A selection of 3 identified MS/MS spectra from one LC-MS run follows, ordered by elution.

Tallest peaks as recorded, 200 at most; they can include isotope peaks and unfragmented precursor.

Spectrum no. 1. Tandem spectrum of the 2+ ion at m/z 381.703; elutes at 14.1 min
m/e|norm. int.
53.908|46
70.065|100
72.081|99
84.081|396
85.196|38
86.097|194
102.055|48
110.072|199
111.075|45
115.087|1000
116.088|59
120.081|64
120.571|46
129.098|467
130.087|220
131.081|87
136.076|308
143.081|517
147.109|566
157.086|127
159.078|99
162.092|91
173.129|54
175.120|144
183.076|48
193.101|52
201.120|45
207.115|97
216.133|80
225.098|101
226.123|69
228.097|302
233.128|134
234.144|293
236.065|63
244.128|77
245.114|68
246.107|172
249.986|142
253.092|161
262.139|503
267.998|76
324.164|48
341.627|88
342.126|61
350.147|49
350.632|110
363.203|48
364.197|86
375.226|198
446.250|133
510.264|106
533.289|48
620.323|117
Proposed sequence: AASSAIDK
Est. probability: 98%
Formula: C31H55N9O13; Intensity explained: 44%; Source protein: Small ribosomal subunit protein bS20 (rpsT, Q97RH7); Precursor neutral mass: 761.391 Da
Fragment assignments: 84.081: imm. K-17, 86.097: imm. L/I, 115.087: a2, 130.087: y1-17, 143.081: b2, 228.097: ASS-18 internal, 244.128: y2-18, 245.114: y2-17, 246.107: ASS internal, 262.139: y2, 375.226: y3, 533.289: y5, 620.323: y6

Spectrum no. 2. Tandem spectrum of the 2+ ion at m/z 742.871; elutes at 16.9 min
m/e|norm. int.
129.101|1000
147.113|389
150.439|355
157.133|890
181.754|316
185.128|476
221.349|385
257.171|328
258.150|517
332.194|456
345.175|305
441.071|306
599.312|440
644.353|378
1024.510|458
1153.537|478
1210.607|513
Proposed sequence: ALEERPAQEEGQK
Est. probability: 90%
Formula: C61H101N19O24; Intensity explained: 64%; Source protein: Small ribosomal subunit protein bS1 (rpsA, Q8CWR9); Precursor neutral mass: 1483.727 Da
Fragment assignments: 129.101: y1-18, 147.113: y1, 157.133: a2, 185.128: b2, 258.150: y2-17, 332.194: y3, 599.312: b5, 1024.510: b9, 1153.537: b10

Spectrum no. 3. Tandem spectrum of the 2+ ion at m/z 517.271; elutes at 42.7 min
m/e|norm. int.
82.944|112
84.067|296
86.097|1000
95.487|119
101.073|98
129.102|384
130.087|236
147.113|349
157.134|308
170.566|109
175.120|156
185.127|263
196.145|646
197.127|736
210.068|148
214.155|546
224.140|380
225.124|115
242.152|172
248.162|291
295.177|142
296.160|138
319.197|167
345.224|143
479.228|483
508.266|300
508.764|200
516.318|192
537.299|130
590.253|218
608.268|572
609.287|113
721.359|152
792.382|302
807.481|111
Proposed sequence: QLALEC(cam)ATK
Est. probability: 99%
Formula: C43H76N12O15S; Intensity explained: 71%; Source protein: Anaerobic ribonucleoside-triphosphate reductase (nrdD, A0A0H2UN67); Precursor neutral mass: 1032.527 Da
Fragment assignments: 86.097: imm. L/I, 101.073: a1, 129.102: y1-18, 130.087: y1-17, 147.113: y1, 157.134: LA-28 internal, 185.127: LA internal, 214.155: a2, 224.140: b2-18, 225.124: b2-17, 242.152: b2, 248.162: y2, 295.177: b3-18, 296.160: b3-17, 319.197: y3, 479.228: y4, 508.266: p-18(2+), 508.764: p-18(2+) isotope, 537.299: b5-18, 590.253: y5-18, 608.268: y5, 721.359: y6, 792.382: y7

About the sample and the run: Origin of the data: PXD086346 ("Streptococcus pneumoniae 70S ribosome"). Sampled organism(s): Streptococcus pneumoniae TIGR4. Protease for the digest: trypsin. Instrument of acquisition: Q Exactive HF.